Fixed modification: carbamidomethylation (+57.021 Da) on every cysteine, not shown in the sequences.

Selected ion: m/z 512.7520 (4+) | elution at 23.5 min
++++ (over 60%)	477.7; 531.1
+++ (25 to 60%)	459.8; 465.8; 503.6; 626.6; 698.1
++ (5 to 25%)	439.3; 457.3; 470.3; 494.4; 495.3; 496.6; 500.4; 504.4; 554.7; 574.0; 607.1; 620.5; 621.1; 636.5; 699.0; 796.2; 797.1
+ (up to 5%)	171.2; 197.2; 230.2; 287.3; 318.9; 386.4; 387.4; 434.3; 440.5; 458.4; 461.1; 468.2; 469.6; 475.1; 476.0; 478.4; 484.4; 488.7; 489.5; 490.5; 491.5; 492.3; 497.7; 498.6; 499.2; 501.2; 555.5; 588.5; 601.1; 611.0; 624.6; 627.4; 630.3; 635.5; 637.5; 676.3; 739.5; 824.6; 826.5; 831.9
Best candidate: AVNTAPVPGQ[+0.9840]TPHDESDRR
Certainty: very low, 25%
Also possible: AVNTAPVPGQTPHDESDRR selected as M+1 (very low, 20%); AVNTAPVPGQTPHDESDR[+0.9840]R (very low, 15%)
Fragment annotation, taking the likeliest candidate: 698.1 is y12^2, 459.8 is b10-H2O^2, 457.3 is b5, 796.2 is y14^2, 439.3 is b5-H2O, 458.4 is b5 M+1, 831.9 is y15^2, 171.2 is b2

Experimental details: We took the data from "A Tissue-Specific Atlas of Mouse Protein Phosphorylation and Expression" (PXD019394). Derived from Mus musculus. Experimental condition: run type: fraction series; material: brain; extract: whole proteome, in-gel tryptic digest; fraction: 6. Cleavage enzyme: trypsin. Which instrument and fragmentation? LTQ Orbitrap and CID. MS2 resolution: low (0.5 m/z tolerance).